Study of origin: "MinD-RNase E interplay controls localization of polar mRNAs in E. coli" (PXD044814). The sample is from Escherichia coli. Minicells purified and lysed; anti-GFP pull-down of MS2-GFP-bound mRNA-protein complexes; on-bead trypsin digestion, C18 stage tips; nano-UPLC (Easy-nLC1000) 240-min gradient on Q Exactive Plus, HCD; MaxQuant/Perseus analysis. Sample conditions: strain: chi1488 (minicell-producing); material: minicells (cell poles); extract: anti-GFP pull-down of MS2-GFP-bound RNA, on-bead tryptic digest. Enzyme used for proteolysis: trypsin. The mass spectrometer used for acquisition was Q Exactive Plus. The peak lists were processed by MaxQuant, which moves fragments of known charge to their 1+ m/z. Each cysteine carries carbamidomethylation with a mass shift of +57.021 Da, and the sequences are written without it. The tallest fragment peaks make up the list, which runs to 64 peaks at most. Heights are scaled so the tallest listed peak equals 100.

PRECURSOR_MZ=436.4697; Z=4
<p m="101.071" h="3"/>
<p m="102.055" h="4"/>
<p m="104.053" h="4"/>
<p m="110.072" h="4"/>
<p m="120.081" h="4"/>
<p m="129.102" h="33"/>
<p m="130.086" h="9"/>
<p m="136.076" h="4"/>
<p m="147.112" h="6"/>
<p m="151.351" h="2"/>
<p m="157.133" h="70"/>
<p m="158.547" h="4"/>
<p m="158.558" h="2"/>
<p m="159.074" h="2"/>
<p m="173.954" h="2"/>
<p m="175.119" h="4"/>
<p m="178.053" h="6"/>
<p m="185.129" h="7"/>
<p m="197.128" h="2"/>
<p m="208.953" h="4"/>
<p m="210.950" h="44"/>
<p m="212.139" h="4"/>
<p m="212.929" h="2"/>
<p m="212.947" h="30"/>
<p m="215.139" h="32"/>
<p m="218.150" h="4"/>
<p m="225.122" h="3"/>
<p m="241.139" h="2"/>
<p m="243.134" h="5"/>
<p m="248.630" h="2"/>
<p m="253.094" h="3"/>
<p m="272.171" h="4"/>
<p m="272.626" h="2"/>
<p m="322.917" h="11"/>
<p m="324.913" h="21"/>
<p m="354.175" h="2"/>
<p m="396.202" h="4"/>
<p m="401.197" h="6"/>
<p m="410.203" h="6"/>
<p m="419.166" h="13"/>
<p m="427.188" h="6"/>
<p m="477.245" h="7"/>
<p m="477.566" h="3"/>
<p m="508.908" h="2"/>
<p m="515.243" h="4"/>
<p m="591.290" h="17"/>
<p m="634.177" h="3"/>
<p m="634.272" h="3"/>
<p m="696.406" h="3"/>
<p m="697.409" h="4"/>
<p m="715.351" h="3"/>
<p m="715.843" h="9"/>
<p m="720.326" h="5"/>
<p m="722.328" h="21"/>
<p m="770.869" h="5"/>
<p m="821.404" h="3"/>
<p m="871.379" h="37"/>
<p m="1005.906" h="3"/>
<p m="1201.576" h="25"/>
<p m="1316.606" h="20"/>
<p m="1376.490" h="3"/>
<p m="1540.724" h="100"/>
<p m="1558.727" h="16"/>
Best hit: AIELDHDKVMNMQAK (secure)
Theoretical neutral mass: 1741.8491 Da; Error: +0.3 ppm; Matched intensity: 61%; Bond coverage: 10 of 14; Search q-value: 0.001; From protein: Large ribosomal subunit protein bL25 (rplY, P68919); Residues: 39-53; Species: Escherichia coli; Precursor neutral mass: 1741.850 Da; Termini: one end was not made by the enzyme; Order not shown by the fragments: A1-I2, H6-K8, M12-Q13
Peak annotations: y1 at 147.112, y2 at 218.150, y4 at 477.245, y5 at 591.290, y6 at 722.328, y7 at 821.404, y10 at 1201.576, y10(3+) at 401.197, y11 at 1316.606, y12(2+) at 715.351, y13 at 1558.727, b2 at 185.129, y1-18 at 129.102, y1-17 at 130.086, y13-18 at 1540.724, y13-18(2+) at 770.869, a2 at 157.133, internal-IE-28 at 215.139, internal-IE-18 at 225.122, internal-IE at 243.134, internal-DH at 253.094, imm. Q at 101.071, imm. E at 102.055, imm. M at 104.053, imm. H at 110.072